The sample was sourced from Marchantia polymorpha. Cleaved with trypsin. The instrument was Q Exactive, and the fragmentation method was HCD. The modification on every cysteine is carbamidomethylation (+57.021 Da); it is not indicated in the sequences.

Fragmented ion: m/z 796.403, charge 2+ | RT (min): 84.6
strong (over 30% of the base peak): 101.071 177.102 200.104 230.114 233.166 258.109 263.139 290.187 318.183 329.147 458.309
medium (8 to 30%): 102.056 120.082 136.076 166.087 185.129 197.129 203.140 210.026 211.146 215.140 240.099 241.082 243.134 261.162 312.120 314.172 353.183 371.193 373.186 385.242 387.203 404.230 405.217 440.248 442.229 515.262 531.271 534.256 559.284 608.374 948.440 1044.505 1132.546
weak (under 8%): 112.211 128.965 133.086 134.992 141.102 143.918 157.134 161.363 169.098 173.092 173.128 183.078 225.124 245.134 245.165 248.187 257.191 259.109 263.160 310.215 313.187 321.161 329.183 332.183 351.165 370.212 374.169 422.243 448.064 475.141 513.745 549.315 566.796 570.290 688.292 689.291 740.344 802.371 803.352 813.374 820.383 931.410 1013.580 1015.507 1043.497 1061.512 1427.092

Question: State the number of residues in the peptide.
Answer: Number of residues: 15.

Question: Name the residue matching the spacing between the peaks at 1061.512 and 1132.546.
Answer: Spacing 71.034 -> alanine (A), residue mass 71.037.

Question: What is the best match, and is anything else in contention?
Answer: IFSGTANEQLAQEIA [0.99]

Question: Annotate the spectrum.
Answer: {"101.071": "imm(Q)", "102.056": "imm(E)", "120.082": "imm(F)", "185.129": "y2-H2O", "203.140": "y2", "230.114": "internal GTA", "233.166": "a2", "261.162": "b2", "313.187": "internal QLA", "314.172": "y3-H2O", "329.147": "internal AQE", "332.183": "y3", "353.183": "internal EQL-H2O", "371.193": "internal EQL", "387.203": "b4-H2O", "405.217": "b4", "442.229": "y4-H2O", "531.271": "y5", "559.284": "b6-H2O", "802.371": "b8-H2O", "803.352": "b8-NH3", "820.383": "b8", "931.410": "b9-NH3", "948.440": "b9", "1015.507": "y9", "1043.497": "b10-H2O", "1044.505": "b10-NH3", "1061.512": "b10", "1132.546": "b11"}

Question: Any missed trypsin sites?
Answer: It has none.

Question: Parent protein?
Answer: ribose-phosphate diphosphokinase (AXG93_3884s1100, A0A176WBV3), residues 117 to 131; it is shared, with other genes numbering 1.

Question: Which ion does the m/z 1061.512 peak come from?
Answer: The peak at m/z 1061.512 is the ion b10, which here means the first 10 residues (IFSGTANEQL), charge 1+.